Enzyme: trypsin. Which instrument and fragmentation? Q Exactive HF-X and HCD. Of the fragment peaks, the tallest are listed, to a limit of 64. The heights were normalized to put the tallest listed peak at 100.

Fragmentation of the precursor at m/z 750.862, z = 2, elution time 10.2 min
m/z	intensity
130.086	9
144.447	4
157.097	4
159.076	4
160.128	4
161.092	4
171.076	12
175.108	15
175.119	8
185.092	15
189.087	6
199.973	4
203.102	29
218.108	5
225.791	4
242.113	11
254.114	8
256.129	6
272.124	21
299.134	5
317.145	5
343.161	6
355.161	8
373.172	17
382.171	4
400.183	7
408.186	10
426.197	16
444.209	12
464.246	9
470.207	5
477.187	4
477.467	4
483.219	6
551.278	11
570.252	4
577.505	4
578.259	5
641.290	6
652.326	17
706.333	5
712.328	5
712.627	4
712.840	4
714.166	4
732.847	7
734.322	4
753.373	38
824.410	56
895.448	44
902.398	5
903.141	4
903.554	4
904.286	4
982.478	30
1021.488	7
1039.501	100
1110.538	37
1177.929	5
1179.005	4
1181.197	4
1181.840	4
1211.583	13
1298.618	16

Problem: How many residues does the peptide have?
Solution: 16 residues.

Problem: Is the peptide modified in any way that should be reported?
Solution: No modification to report.

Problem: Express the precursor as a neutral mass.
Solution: 1499.709 Da, the result of (m/z minus 1.00728) times 2.

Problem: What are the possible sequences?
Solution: TTSTAGSAATTSSTTR
Assignment confidence: confident

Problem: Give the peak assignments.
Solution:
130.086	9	?
144.447	4	?
157.097	4	?
159.076	4	int. SA
160.128	4	?
161.092	4	int. TS-CO
171.076	12	int. TS-H2O
175.108	15	a2
175.119	8	y1
185.092	15	b2-H2O
189.087	6	int. TS
199.973	4	?
203.102	29	b2
218.108	5	?
225.791	4	?
242.113	11	?
254.114	8	?
256.129	6	?
272.124	21	b3-H2O
299.134	5	?
317.145	5	int. STAG
343.161	6	?
355.161	8	?
373.172	17	b4-H2O
382.171	4	?
400.183	7	?
408.186	10	?
426.197	16	?
444.209	12	b5-H2O
464.246	9	y4
470.207	5	?
477.187	4	?
477.467	4	?
483.219	6	?
551.278	11	y5
570.252	4	?
577.505	4	?
578.259	5	?
641.290	6	?
652.326	17	y6
706.333	5	?
712.328	5	?
712.627	4	?
712.840	4	?
714.166	4	?
732.847	7	?
734.322	4	?
753.373	38	y7
824.410	56	y8
895.448	44	y9
902.398	5	?
903.141	4	?
903.554	4	?
904.286	4	?
982.478	30	y10
1021.488	7	y11-H2O
1039.501	100	y11
1110.538	37	y12
1177.929	5	?
1179.005	4	?
1181.197	4	?
1181.840	4	?
1211.583	13	y13
1298.618	16	y14

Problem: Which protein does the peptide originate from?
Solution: G2 mitotic-specific cyclin cdc13 (A0A0F7SNA9), residues 212 to 227.

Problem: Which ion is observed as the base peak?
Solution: m/z 1039.501 is labelled y11, which refers to the last 11 residues (GSAATTSSTTR), charge 1+.

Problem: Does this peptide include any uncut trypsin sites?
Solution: No.